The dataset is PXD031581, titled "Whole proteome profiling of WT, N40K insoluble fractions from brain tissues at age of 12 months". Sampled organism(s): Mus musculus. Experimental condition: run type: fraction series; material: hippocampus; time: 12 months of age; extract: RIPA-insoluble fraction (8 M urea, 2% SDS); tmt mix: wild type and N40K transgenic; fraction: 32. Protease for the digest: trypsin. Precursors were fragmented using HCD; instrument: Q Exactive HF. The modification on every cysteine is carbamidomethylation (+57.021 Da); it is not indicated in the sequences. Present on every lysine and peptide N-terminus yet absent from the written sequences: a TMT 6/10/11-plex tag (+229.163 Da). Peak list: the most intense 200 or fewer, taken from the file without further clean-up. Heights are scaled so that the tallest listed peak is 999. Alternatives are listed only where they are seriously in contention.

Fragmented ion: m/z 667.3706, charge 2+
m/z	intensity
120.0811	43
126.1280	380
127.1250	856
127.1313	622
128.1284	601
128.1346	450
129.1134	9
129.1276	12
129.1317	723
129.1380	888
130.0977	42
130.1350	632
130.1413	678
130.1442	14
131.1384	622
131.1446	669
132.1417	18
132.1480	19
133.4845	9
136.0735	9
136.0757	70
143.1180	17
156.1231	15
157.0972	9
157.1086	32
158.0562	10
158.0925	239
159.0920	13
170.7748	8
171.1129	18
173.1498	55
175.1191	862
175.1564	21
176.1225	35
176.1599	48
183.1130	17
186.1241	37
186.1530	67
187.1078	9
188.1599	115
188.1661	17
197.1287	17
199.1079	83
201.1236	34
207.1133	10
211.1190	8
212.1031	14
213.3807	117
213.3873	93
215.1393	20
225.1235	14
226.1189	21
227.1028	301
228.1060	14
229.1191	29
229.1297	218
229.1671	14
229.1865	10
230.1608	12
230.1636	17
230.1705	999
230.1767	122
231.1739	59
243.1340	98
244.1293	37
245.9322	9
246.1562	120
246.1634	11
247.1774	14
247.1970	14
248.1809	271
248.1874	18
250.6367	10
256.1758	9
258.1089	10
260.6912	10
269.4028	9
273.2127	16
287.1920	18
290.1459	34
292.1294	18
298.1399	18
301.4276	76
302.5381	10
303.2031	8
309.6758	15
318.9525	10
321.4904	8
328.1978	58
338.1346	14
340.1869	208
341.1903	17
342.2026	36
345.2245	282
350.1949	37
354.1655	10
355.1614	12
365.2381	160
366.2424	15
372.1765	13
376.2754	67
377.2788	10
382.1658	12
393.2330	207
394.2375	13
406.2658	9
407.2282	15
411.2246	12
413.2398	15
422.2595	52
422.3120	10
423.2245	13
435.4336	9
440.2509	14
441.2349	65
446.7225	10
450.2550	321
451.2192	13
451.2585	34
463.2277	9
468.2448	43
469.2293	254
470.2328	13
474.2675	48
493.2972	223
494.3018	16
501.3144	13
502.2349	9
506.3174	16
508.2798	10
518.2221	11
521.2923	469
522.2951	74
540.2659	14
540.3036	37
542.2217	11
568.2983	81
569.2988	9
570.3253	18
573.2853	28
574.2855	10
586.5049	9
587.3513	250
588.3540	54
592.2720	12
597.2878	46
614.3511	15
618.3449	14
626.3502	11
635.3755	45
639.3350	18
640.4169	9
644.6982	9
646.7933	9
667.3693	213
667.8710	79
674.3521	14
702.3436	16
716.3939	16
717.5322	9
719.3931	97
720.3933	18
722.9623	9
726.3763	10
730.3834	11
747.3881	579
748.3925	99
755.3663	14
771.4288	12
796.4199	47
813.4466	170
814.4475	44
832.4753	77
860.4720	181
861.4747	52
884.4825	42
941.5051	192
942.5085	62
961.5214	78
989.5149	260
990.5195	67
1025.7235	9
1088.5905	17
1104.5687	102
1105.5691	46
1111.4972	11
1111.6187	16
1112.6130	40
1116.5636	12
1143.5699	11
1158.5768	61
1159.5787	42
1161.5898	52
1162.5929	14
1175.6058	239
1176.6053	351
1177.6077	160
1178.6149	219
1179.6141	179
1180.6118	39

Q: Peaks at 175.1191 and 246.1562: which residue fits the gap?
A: Measured gap 71.0371 versus residue mass 71.0371: a match to alanine (A).

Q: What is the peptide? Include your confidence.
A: YGAPELEVAR
Probability correct: 99%

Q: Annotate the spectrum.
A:
  175.12 y1
  246.16 y2
  345.22 y3
  474.27 y4
  587.35 y5
  716.39 y6
  813.45 y7
  407.23 y7^2
  884.48 y8
  941.51 y9
  393.23 b1
  450.26 b2
  521.29 b3
  618.34 b4
  747.39 b5
  860.47 b6
  989.51 b7
  1088.59 b8
  157.11 y1-H2O
  158.09 y1-NH3
  229.13 y2-NH3
  328.20 y3-NH3
  570.33 y5-NH3
  796.42 y7-NH3
  365.24 a1
  422.26 a2
  493.30 a3
  719.39 a5
  832.48 a6
  961.52 a7
  667.37 precursor^2
  143.12 internal VA-CO
  171.11 internal VA
  199.11 internal PE-CO
  201.12 internal EV-CO
  215.14 internal EL-CO
  225.12 internal EL-H2O
  226.12 internal GAP
  227.10 internal PE
  229.12 internal EV
  243.13 internal EL
  298.14 internal APE
  340.19 internal PEL
  342.20 internal LEV
  354.17 internal ELE-H2O
  355.16 internal GAPE
  372.18 internal ELE
  411.22 internal APEL
  413.24 internal LEVA
  469.23 internal PELE
  568.30 internal PELEV
  639.34 internal PELEVA
  129.11 imm. R
  136.08 imm. Y
  230.17 tag ion
  126.13 reporter
  127.13 reporter
  127.13 reporter
  128.13 reporter
  128.13 reporter
  129.13 reporter
  129.13 reporter
  129.14 reporter
  130.14 reporter
  130.14 reporter
  130.14 reporter
  131.14 reporter
  131.14 reporter
  132.14 reporter isotope
  132.15 reporter isotope
  176.12 y1 isotope
  228.11 internal PE isotope
  231.17 tag ion isotope
  341.19 internal PEL isotope
  366.24 a1 isotope
  394.24 b1 isotope
  451.26 b2 isotope
  470.23 internal PELE isotope
  494.30 a3 isotope
  522.30 b3 isotope
  569.30 internal PELEV isotope
  588.35 y5 isotope
  667.87 precursor^2 isotope
  720.39 a5 isotope
  748.39 b5 isotope
  814.45 y7 isotope
  861.47 b6 isotope
  942.51 y9 isotope
  990.52 b7 isotope

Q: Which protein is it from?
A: Serine incorporator 5 (Serinc5, Q8BHJ6), residues 346 to 355.